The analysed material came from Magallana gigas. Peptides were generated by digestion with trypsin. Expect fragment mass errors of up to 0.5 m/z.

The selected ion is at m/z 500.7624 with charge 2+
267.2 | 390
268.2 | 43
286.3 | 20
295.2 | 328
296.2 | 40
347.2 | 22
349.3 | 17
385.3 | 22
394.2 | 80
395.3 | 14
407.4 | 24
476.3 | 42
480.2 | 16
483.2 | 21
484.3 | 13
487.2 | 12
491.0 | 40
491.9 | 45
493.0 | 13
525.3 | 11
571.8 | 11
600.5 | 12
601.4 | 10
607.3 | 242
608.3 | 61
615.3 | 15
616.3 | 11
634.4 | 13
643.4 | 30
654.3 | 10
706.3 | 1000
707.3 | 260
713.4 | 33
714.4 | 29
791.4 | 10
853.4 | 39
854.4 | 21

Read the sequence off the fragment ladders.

From precursor m/z 500.7624 and charge 2+, the neutral mass comes to 999.510 Da.

y-ion series, C-terminus onward, starting at 19.018 (water plus a proton):
y ion 347.2: +328.2 = a gap that this step does not resolve
y ion 476.3: +129.1 = E
y ion 607.3: +131.0 = M
y ion 706.3: +99.0 = V
y ion 853.4: +147.1 = F
From the last y ion to the whole peptide (MH+): 147.1 = F

b ladder, read from the N-terminal end, beginning with a proton (1.007):
b2 295.2: +294.2 = a gap consistent with F + F, or F + M(+15.99), or M + Y, or M(+15.99) + M(+15.99)
b3 394.2: +99.0 = V
b4 525.3: +131.1 = M
b5 654.3: +129.0 = E
b7 854.4: +200.1 = a gap consistent with A + E, or C + P, or L/I + S, or T + V
Remainder from the last b ion to MH+ minus water: 128.1 = K/Q

These steps get as far as FFVME<200.1>(K/Q), leaving the gaps open.

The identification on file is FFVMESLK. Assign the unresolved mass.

200.1: SL, 200.116 by calculation
The peptide's calculated mass is 999.510 Da.

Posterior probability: 99%
Assignments:
706.3	y_6
267.2	a_2
295.2	b_2
707.3	y_6 13C
607.3	y_5
394.2	b_3
608.3	y_5 13C
491.9	precursor-H2O(2+)
476.3	y_4
853.4	y_7
713.4	a_6
347.2	y_3
854.4	b_7
395.3	b_3 13C
525.3	b_4
654.3	b_5